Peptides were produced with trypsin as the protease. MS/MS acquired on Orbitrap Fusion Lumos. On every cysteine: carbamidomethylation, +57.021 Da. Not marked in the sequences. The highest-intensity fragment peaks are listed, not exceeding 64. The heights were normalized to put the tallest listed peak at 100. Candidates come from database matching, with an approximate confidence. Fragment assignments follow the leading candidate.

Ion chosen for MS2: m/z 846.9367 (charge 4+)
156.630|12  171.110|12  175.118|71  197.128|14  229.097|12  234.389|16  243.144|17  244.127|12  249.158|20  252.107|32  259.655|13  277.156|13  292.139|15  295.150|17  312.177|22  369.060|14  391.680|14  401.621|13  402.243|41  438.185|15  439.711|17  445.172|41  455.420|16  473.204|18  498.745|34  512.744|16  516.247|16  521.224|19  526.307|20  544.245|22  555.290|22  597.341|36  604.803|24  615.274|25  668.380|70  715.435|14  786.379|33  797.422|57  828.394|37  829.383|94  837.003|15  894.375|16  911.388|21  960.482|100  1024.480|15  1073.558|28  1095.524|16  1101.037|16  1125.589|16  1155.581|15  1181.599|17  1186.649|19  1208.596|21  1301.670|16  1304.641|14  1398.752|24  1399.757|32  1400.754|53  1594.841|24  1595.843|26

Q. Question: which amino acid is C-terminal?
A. R (arginine).

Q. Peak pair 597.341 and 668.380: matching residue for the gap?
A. Gap: 71.039 | Match: alanine (A) | Residue mass: 71.037

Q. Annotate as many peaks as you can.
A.
175.118: y1 +R
312.177: y2 +H
526.307: y4 +TI
597.341: y5 +A
668.380: y6 +A
797.422: y7 +E
960.482: y8 +Y
1073.558: y9 +L
1186.649: y10 +L
1301.670: y11 +D
252.107: b2 +HN
438.185: b3 +W
391.680: b6(2+) +TKD
911.388: b7 +E
1024.480: b8 +I
512.744: b8(2+)
1208.596: b10 +IA
604.803: b10(2+)
295.150: y2-17
1594.841: y14-64
521.224: b4-18
894.375: b7-17
1304.641: b11-17
243.144: int. NK
244.127: int. KD
473.204: int. PLM[Oxidation]D
1595.843: y14-64 iso1

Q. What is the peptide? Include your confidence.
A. HNWTKDEIIAIYNKPLM[Oxidation]DLLYEAATIHR
Confidence: very high